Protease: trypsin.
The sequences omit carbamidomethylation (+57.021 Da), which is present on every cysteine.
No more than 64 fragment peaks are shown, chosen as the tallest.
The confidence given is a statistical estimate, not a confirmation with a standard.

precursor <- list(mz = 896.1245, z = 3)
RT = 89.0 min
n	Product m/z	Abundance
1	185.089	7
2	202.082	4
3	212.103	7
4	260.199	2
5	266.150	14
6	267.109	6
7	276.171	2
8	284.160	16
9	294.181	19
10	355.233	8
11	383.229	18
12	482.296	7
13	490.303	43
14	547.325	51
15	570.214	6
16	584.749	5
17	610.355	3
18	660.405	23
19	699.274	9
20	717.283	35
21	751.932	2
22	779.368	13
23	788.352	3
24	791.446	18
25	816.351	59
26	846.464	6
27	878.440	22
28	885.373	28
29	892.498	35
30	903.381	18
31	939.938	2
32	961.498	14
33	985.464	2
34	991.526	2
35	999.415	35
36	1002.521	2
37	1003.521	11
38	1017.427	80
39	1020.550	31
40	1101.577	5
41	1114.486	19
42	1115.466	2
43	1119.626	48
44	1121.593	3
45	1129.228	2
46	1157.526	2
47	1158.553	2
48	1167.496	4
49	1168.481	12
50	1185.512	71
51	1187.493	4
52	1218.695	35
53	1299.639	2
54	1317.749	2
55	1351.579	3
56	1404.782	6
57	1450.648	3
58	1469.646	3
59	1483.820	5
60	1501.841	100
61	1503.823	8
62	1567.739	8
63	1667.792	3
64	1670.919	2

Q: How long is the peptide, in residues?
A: The peptide is 25 residues long.

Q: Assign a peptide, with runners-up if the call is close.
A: HEESSFVSNPAPSVVVQTMLGPVFK
Probability correct: 0.99

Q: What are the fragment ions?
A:
mz,ion
1501.841,y14+
1017.427,b9+
1185.512,b11+
816.351,b7+
547.325,y5+
1119.626,y10+
490.303,y4+
1218.695,y11+
717.283,b6+
892.498,y8+
999.415,b9-H2O+
1020.550,y9+
885.373,b8-H2O+
660.405,y6+
1114.486,b10+
294.181,y2+
383.229,internal-PSVV
903.381,b8+
791.446,y7+
284.160,internal-PSV
266.150,internal-PAP
1168.481,b11-NH3+
1003.521,y9-NH3+
699.274,b6-H2O+
1567.739,b15+
212.103,internal-NP
482.296,internal-PSVVV
267.109,b2+
1404.782,y13+
570.214,b5+
584.749,b11-NH3++
1483.820,y14-H2O+
202.082,internal-SN
1167.496,b11-H2O+
1450.648,b14-H2O+
1351.579,b13-H2O+
610.355,internal-PSVVVQ
788.352,a7+
939.938,b18-NH3++
1317.749,y12+
1157.526,a11+
276.171,y2-H2O+

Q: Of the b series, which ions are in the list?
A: b2, b5, b6, b7, b8, b9, b10, b11 and b15.